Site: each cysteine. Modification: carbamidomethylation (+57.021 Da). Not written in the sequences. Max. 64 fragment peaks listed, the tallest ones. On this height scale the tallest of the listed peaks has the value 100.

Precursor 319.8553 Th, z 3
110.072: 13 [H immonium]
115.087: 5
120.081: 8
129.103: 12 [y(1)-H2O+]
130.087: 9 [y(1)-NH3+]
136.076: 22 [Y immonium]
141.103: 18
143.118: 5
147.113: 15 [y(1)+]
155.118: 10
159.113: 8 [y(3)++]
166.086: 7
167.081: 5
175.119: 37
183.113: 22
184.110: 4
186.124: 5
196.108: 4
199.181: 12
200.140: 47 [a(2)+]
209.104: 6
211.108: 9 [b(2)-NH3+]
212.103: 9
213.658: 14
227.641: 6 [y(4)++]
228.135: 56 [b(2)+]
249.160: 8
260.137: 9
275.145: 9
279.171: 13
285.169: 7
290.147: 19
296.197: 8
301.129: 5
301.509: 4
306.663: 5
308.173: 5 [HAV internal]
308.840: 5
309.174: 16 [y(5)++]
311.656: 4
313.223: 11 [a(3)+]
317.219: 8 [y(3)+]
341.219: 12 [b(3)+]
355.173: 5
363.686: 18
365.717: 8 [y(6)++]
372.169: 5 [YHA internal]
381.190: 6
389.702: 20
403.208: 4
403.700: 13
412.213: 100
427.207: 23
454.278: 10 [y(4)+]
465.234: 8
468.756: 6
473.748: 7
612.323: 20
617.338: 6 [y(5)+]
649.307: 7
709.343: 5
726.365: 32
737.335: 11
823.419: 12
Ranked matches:
1. NIIYHAVK [65%]
2. NILYHAVK [30%]

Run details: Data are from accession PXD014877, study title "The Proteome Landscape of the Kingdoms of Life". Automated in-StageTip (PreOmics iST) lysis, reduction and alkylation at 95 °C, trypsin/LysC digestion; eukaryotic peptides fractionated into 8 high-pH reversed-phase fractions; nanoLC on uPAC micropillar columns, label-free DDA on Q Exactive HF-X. The sample: organism: Gallus gallus; fraction: high-pH fraction 7. Protein digestion was performed with trypsin. The experiment used HCD for fragmentation.